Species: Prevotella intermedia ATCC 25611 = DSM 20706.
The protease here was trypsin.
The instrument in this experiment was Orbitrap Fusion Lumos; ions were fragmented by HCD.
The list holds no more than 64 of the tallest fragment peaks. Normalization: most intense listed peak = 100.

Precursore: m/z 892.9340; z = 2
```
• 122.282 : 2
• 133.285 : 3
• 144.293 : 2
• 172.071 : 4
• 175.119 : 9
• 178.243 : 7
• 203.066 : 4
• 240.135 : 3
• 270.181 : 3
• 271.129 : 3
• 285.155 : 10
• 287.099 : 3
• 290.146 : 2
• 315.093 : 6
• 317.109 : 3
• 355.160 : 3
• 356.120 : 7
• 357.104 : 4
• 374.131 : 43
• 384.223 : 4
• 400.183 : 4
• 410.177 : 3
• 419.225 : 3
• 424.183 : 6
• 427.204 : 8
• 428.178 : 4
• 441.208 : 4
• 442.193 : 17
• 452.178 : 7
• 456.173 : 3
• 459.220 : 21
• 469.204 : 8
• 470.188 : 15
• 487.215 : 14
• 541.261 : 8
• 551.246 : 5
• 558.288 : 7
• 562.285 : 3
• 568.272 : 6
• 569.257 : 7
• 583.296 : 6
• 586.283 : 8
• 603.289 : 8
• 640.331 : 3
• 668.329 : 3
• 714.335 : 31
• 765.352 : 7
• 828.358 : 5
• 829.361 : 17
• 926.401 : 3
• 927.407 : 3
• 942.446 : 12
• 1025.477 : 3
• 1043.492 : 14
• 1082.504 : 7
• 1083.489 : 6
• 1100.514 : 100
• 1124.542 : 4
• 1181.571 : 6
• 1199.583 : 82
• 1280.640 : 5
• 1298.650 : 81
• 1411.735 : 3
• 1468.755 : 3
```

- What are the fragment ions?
  1100.514: y10
1199.583: y11
1298.650: y12
374.131: b4
714.335: y6
459.220: a5
829.361: y7
470.188: b5-NH3
1043.492: y9
487.215: b5
942.446: y8
285.155: int(NGI)
175.119: y1
427.204: y3
586.283: b6
469.204: b5-H2O
569.257: b6-NH3
356.120: b4-H2O
558.288: a6
1082.504: y10-H2O
568.272: b6-H2O
1083.489: y10-NH3
1181.571: y11-H2O
583.296: y5
1280.640: y12-H2O
172.071: int(NG)
357.104: b4-NH3
400.183: int(DNGI)
203.066: b2
384.223: int(NGIV)
317.109: b3
668.329: b7-NH3
1468.755: y14
287.099: int(DNG)
1411.735: y13
1025.477: y9-H2O
270.181: int(GIV)
410.177: y3-NH3
290.146: y2

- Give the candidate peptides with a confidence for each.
  SDNGIVVGTIDMGVHDR (secure, 99%)

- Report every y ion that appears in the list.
  y1, y2, y3, y5, y6, y7, y8, y9, y10, y11, y12, y13 and y14.

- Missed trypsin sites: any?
  Missed cleavages: none.